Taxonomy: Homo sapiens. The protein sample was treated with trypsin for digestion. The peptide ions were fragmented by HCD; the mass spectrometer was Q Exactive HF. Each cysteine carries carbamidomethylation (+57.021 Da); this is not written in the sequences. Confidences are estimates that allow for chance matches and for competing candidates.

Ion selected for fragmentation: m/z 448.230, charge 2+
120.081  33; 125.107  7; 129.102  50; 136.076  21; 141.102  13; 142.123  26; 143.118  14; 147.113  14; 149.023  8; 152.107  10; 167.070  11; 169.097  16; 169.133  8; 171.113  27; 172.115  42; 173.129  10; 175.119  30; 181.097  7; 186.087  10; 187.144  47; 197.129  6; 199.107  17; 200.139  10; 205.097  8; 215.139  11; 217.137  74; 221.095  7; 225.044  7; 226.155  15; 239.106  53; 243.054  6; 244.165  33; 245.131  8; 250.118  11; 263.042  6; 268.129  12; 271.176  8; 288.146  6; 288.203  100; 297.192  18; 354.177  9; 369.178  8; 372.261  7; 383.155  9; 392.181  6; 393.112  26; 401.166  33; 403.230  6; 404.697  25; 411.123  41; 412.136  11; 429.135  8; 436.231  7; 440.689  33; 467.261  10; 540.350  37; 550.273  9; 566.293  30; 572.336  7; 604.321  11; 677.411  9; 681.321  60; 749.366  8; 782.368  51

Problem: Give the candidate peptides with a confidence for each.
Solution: LTDYDIR [99%]

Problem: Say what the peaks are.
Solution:
175.119,y1
288.203,y2
403.230,y3
566.293,y4
681.321,y5
782.368,y6
215.139,b2
271.176,y2-NH3
197.129,b2-H2O
187.144,a2
392.181,internal-YDI
136.076,imm(Y)

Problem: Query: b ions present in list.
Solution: b2.

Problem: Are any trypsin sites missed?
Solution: No missed cleavages.